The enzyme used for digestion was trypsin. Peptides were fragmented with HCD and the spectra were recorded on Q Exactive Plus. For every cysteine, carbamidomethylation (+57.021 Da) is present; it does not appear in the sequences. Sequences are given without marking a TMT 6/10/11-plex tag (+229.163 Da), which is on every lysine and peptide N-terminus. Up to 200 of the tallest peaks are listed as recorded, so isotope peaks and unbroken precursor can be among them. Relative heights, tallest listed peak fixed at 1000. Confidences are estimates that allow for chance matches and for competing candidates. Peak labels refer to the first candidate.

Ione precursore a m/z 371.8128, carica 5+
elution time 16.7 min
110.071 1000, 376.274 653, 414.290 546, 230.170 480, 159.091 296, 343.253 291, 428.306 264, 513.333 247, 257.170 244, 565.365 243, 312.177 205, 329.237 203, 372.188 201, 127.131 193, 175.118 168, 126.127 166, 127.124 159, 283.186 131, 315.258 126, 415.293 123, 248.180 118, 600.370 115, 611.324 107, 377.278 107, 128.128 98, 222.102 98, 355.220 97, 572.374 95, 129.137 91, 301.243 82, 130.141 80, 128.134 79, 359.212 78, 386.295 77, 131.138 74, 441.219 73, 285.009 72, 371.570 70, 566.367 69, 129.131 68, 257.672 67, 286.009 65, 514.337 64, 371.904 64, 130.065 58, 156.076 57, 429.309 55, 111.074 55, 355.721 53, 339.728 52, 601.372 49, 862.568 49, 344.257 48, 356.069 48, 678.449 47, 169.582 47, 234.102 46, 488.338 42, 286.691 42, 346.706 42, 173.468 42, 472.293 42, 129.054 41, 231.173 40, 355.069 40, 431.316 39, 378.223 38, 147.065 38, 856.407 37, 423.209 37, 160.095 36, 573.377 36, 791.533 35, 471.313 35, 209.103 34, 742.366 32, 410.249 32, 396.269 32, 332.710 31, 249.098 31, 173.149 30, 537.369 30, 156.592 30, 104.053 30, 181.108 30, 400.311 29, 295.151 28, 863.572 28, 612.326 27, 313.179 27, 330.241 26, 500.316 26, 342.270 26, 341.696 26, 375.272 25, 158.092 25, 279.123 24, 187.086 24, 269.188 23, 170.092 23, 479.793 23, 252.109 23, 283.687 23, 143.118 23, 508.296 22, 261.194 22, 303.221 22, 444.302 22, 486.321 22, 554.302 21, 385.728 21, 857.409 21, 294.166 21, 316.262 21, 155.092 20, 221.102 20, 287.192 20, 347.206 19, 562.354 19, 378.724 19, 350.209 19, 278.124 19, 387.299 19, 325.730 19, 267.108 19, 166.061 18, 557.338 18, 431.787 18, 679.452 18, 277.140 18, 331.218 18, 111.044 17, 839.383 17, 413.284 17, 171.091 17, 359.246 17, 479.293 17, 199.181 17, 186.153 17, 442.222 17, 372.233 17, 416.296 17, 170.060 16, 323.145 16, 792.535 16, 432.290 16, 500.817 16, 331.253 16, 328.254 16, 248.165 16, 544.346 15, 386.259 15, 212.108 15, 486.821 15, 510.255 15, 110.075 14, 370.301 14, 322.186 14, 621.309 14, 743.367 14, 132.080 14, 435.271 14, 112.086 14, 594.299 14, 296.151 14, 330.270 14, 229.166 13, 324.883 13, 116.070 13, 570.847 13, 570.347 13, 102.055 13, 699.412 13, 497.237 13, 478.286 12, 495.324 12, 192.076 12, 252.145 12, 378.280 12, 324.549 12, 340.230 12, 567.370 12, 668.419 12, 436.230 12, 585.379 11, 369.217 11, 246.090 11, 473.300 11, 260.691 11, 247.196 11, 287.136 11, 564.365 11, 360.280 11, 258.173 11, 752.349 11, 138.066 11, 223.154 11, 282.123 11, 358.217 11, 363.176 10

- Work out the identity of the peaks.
  102.06: immonium E
104.05: immonium M
110.07: immonium H
111.07: immonium H M+1
112.09: immonium R-NH3
126.13: reporter ion
127.12: reporter ion
127.13: reporter ion
128.13: reporter ion
128.13: reporter ion
129.13: reporter ion
129.14: reporter ion
130.14: reporter ion
131.14: reporter ion
156.59: y2²⁺
158.09: y1-NH3
175.12: y1
212.11: y3-H2O²⁺
230.17: whole tag
231.17: whole tag M+1
283.19: b3²⁺
283.69: b3²⁺ M+1
294.17: y2-H2O
295.15: y2-NH3
301.24: a1
312.18: y2
313.18: y2 M+1
322.19: LAH internal
323.15: AHN internal
329.24: b1
330.24: b1 M+1
339.73: b4²⁺
340.23: b4²⁺ M+1
363.18: y6-NH3²⁺
396.27: b5²⁺
400.31: a2
423.21: y3-H2O
428.31: b2
429.31: b2 M+1
431.79: b6²⁺
432.29: b6²⁺ M+1
435.27: HILA internal
436.23: LAHN internal
441.22: y3
442.22: y3 M+1
497.24: y8²⁺
500.32: b7²⁺
500.82: b7²⁺ M+1
537.37: a3
554.30: y4
557.34: b8²⁺
565.37: b3
566.37: b3 M+1
567.37: b3 M+2
594.30: y5-NH3
611.32: y5
612.33: y5 M+1
678.45: b4
679.45: b4 M+1
742.37: y6
743.37: y6 M+1
791.53: b5
792.54: b5 M+1
839.38: y7-NH3
856.41: y7
857.41: y7 M+1
862.57: b6
863.57: b6 M+1

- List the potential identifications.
  VVHILAHNMGLEHR - 0.99

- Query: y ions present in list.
  y1, y2, y3, y4, y5, y6, y7 and y8.